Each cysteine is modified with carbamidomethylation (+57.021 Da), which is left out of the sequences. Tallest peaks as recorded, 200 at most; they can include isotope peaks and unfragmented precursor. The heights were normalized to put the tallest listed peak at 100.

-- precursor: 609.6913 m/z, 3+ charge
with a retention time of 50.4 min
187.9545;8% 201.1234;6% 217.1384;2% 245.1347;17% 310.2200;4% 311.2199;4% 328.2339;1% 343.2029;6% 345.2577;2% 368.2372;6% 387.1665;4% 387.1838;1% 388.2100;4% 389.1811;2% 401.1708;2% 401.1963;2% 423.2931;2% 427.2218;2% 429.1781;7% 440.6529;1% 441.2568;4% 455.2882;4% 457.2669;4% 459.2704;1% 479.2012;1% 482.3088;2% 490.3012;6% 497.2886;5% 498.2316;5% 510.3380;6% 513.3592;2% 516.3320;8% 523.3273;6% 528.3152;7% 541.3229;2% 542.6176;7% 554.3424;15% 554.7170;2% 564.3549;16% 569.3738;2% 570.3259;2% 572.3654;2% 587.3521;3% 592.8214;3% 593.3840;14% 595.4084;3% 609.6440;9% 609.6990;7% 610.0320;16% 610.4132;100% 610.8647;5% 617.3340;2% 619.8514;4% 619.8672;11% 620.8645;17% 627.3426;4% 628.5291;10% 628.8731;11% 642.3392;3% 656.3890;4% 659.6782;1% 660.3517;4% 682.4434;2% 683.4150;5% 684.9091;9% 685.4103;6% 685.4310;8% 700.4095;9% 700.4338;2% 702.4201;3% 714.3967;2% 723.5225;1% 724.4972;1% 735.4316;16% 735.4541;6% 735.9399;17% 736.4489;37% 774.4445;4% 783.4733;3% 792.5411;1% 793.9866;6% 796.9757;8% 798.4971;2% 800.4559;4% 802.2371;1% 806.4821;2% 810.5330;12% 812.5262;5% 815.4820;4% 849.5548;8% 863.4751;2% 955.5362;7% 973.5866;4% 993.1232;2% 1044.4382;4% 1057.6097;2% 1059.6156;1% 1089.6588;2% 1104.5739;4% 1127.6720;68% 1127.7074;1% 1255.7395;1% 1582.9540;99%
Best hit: MIITLQPGYSIPPLRK
Match probability: 0.99
Elemental formula: C85H143N21O21S | Monoisotopic mass: 1826.0488 Da | Matched intensity: 41% | Bonds covered: 9 of 15 | Neutral mass: 1826.052 Da | Residues the ladder does not order: M1-I2, P7-G8, I11-P12, P13-K16
Annotated peaks:
- y14, 1582.9540
- y10, 1127.6720
- b2, 245.1347
- y13++ isotope, 735.9399
- y13++, 735.4316
- b5-H2O, 554.3424
- y5-NH3, 593.3840
- y7, 810.5330
- y12++, 684.9091
- b6, 700.4095
- parent+++, 609.6990
- internal TLQ, 343.2029
- y12++ isotope, 685.4103
- internal SI, 201.1234
- b4-H2O, 441.2568
- b10, 1104.5739
- y11-NH3++, 619.8514
- y8, 973.5866
- y14-NH3++, 783.4733
- a2, 217.1384
- y4, 513.3592
- y11, 1255.7395
- b4, 459.2704

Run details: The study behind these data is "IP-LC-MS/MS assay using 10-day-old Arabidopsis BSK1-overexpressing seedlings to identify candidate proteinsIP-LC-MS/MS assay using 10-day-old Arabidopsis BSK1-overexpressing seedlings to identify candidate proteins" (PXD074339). This one is from Arabidopsis thaliana. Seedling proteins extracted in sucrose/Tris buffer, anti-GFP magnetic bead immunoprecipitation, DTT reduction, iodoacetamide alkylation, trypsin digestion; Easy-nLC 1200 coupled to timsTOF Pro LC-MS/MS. Sample details: material: seedlings; time: 10 days; extract: anti-GFP immunoprecipitation. The proteins were cleaved with trypsin. Fragmentation was carried out by CID, with timsTOF Pro as the instrument.